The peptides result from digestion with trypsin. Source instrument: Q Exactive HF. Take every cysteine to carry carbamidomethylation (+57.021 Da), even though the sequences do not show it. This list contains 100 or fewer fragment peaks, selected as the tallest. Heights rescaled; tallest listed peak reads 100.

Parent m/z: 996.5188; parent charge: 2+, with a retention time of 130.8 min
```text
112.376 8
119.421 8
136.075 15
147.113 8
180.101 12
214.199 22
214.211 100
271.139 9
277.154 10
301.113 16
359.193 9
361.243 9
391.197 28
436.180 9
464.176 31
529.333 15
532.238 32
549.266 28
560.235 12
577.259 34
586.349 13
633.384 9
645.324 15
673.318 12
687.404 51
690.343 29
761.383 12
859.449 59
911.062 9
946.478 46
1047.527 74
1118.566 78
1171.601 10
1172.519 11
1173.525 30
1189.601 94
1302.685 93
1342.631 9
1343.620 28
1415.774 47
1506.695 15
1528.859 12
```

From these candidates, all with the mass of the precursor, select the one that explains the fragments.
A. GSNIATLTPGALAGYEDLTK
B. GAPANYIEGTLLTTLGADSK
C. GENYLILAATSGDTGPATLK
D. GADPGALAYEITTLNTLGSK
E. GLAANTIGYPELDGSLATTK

Which one? C, GENYLILAATSGDTGPATLK. Per candidate, the matched b and y ions number 2 for A, 1 for B, 17 for C, 1 for D and 1 for E.

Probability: 99%
Fragment assignments:
136.075 immonium Y
147.113 y1
277.154 int. YL
301.113 b3
361.243 y3
391.197 int. NYL
436.180 a4
464.176 b4
529.333 y5
549.266 a5
560.235 b5-NH3
577.259 b5
586.349 y6
673.318 b6-NH3
687.404 y7
690.343 b6
859.449 y9
946.478 y10
1047.527 y11
1118.566 y12
1171.601 y13-H2O
1189.601 y13
1302.685 y14
1415.774 y15
1528.859 y16